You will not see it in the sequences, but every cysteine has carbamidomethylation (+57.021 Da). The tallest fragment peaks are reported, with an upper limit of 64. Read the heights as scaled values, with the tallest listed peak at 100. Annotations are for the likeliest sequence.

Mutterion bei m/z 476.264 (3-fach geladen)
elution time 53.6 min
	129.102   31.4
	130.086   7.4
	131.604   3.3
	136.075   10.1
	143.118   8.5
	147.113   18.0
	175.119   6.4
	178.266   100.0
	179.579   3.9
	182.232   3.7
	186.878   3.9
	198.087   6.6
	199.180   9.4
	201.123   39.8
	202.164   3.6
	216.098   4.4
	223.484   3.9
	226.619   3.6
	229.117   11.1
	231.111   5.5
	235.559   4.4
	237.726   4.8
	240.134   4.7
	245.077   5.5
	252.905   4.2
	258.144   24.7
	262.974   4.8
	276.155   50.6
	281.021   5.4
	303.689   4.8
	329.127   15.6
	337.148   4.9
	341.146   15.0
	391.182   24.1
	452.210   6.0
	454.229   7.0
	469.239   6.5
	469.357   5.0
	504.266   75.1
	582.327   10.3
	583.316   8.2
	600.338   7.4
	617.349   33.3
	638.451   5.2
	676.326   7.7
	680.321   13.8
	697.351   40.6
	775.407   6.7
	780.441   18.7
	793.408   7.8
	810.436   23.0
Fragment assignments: 504.266 = y(4) | 276.155 = y(2) | 697.351 = b(6) | 201.123 = a(2) | 617.349 = y(5) | 129.102 = y(1)-18 | 258.144 = y(2)-18 | 391.182 = y(3) | 810.436 = b(7) | 147.113 = y(1) | 341.146 = PEN internal | 680.321 = b(6)-17 | 229.117 = b(2) | 793.408 = b(7)-17 | 130.086 = y(1)-17 | 454.229 = PENL internal | 469.239 = KPEN internal | 245.077 = DE internal
Matches:
#1 DLKPENLLLDEK: 99%
Modifications: none
Elemental formula: C63H107N15O22
Intensity explained: 59%
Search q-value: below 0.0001
Observed mass: 1425.770 Da
Residues the ladder does not order: D1-L2, K3-N6

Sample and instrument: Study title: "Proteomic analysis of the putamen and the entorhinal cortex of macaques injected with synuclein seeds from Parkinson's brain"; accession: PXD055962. Recorded for this sample: organism: Papio (baboon). The proteins were cleaved with trypsin. Instrument and fragmentation method: Orbitrap Fusion Lumos, HCD.